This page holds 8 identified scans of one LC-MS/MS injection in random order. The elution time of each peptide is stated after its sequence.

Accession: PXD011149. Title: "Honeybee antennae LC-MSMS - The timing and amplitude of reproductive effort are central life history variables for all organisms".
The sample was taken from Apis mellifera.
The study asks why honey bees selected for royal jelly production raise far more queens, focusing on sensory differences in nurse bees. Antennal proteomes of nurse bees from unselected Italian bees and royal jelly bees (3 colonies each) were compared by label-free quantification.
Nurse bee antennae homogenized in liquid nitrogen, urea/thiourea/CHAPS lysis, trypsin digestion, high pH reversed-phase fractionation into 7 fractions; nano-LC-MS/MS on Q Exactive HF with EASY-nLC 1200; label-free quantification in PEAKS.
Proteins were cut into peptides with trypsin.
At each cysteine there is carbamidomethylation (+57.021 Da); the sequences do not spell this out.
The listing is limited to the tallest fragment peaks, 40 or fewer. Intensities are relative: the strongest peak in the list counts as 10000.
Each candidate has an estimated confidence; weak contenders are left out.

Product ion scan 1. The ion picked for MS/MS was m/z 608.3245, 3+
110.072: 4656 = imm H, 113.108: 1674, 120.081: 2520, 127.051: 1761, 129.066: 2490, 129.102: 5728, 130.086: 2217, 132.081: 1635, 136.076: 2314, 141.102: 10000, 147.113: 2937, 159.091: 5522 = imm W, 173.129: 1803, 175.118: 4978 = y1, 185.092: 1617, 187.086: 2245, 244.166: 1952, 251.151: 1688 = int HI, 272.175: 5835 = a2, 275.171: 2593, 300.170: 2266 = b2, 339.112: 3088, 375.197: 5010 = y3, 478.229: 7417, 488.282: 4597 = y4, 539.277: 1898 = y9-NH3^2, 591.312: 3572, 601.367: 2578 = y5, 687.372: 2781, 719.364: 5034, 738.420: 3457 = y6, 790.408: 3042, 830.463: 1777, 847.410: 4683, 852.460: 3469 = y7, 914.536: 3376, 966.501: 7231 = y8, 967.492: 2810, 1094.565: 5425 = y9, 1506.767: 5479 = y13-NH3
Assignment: IWQTSLQNNHIIAER, probability 0.99
Recorded at 40.8 min

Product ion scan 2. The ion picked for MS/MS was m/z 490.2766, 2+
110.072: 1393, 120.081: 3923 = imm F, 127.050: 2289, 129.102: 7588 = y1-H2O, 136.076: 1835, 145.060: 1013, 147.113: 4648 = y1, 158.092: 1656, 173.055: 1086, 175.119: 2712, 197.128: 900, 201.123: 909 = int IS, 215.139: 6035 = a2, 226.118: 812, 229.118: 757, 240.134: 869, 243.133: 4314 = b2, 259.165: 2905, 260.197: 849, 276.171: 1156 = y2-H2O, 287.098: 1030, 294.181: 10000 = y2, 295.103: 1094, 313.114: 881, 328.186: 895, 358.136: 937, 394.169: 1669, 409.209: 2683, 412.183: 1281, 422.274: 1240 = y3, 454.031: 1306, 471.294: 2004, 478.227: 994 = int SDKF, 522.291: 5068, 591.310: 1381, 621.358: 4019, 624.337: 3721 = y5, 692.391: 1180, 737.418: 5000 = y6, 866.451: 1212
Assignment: LEISDKFK, probability 0.99
Probable co-eluting peptide: GDNAVLDFK/2 at m/z 489.75, with b2 173.055, b3 287.098, b4 358.136, y3 409.209, y4 522.291, y5 621.358
Recorded at 27.6 min

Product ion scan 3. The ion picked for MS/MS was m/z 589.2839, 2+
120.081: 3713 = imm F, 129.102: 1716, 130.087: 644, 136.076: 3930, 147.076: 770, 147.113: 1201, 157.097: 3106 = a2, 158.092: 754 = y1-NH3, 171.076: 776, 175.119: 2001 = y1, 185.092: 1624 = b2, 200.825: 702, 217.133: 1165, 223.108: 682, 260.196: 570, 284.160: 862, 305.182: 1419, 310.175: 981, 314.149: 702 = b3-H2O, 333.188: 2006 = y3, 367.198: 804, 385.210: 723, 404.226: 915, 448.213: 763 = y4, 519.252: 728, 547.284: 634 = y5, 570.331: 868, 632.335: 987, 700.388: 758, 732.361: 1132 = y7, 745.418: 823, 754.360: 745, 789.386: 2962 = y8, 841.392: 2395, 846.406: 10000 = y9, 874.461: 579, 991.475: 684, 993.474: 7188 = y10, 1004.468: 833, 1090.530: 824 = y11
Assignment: SPFGGGQVDSAR, probability 0.99
Recorded at 14.9 min

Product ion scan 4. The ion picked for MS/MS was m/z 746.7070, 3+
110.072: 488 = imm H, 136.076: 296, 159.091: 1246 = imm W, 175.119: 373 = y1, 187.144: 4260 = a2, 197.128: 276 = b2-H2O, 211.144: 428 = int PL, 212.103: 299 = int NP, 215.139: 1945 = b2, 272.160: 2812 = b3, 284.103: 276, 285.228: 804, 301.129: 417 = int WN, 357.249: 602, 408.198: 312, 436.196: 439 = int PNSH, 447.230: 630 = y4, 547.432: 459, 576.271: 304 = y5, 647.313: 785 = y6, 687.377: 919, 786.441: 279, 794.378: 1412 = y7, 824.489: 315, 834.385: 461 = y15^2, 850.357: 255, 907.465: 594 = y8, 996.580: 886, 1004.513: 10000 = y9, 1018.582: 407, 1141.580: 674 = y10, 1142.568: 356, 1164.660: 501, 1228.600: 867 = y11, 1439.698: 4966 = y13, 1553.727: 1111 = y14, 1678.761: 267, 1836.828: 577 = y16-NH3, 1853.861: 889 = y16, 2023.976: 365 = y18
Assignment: TLGIWNNPNSHPLFAESNAR, probability 0.99
Recorded at 58.1 min

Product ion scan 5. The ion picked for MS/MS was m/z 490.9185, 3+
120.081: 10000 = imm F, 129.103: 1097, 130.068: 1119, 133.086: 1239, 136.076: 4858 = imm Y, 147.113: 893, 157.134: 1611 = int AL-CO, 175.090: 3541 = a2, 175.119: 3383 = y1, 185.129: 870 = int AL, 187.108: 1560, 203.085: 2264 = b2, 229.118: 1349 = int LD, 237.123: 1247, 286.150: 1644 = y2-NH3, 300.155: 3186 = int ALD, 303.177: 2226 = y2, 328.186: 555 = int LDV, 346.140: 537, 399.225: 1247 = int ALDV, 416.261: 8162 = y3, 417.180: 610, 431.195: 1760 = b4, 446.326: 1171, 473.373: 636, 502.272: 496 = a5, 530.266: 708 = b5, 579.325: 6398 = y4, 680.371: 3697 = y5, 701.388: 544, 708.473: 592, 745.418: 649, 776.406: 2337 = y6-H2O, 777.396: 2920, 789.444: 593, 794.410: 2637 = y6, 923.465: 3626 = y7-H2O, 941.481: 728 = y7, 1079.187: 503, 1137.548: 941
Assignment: MALDVFNTYLQR, probability 0.99
Recorded at 78.2 min

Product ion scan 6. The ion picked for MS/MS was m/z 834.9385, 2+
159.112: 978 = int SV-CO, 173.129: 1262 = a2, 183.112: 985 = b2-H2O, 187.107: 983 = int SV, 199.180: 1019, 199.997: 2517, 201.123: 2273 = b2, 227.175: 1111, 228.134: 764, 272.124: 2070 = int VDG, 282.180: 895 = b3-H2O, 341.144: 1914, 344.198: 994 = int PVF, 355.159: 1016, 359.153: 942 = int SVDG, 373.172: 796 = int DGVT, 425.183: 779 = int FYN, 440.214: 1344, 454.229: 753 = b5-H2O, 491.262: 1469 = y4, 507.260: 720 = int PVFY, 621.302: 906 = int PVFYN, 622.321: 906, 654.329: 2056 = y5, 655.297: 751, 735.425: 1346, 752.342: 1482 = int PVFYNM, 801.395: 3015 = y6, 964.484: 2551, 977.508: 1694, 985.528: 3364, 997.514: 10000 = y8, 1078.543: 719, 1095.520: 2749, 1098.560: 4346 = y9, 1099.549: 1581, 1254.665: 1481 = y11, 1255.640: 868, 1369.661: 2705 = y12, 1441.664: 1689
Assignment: ISVDGVTPVFYNMVK, probability 0.99
Recorded at 79.0 min

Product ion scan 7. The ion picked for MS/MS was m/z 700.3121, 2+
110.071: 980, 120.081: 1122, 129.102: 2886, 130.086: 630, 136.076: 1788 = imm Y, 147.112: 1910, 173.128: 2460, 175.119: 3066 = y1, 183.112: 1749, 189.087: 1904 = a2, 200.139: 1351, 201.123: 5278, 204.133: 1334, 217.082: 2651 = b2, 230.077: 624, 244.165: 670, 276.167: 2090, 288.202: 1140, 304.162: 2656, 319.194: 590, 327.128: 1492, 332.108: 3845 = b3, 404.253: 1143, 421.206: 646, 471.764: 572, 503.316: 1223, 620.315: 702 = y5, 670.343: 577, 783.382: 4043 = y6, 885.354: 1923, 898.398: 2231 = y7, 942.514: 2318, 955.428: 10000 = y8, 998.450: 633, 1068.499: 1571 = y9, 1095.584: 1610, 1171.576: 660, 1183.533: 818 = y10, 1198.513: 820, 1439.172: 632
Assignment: SEDIGDYTCIAR, probability 0.99
Recorded at 34.0 min

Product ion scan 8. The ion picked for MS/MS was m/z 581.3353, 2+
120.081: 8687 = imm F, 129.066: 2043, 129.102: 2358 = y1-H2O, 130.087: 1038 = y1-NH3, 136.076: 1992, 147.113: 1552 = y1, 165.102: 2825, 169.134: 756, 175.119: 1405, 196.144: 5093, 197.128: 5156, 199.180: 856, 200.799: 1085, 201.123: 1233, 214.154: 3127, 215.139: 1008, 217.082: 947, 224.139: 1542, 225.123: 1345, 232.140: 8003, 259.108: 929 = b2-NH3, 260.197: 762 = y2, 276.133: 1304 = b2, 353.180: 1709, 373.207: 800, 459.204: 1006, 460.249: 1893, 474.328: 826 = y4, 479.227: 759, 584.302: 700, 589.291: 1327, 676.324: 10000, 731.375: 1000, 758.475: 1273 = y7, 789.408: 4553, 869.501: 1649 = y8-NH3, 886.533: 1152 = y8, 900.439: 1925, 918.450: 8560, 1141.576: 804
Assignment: FQQGVQTLLK, probability 0.99
Recorded at 29.7 min